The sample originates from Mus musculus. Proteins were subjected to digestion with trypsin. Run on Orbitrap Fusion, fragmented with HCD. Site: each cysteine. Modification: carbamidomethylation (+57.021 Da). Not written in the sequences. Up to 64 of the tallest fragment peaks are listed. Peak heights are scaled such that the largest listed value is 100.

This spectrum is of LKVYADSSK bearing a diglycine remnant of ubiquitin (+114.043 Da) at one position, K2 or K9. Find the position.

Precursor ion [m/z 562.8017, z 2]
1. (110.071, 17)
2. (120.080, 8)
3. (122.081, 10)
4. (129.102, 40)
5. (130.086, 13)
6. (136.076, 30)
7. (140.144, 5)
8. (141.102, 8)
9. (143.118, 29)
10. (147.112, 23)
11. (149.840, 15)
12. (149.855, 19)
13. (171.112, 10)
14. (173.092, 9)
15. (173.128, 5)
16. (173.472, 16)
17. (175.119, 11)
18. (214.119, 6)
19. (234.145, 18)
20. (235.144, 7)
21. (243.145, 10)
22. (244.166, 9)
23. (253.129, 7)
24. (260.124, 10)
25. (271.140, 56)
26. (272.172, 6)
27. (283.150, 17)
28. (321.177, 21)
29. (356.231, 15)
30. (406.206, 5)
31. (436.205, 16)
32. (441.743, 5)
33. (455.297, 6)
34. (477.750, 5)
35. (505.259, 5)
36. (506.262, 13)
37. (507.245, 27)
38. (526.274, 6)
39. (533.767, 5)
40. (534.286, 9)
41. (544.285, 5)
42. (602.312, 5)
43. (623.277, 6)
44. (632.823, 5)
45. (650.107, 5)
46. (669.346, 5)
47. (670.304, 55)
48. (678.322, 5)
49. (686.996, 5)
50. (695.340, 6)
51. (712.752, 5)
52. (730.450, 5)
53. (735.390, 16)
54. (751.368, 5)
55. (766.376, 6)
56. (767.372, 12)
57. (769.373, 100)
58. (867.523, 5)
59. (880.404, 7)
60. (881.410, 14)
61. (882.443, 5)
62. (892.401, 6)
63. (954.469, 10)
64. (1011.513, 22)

The peptide is LK(+114.04)VYADSSK; the site is K2. K2, not K9, is consistent with y5+ at 507.245, y6+ at 670.304 and y7+ at 769.373.

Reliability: near certain, 99%
Identified fragments: y1-H2O+ 129.102, y1-NH3+ 130.086, imm. Y 136.076, y1+ 147.112, y2+ 234.145, y3+ 321.177, b2+ 356.231, y4+ 436.205, b3+ 455.297, y8++ 506.262, y5+ 507.245, y6+ 670.304, y7-H2O+ 751.368, y7+ 769.373, y8+ 1011.513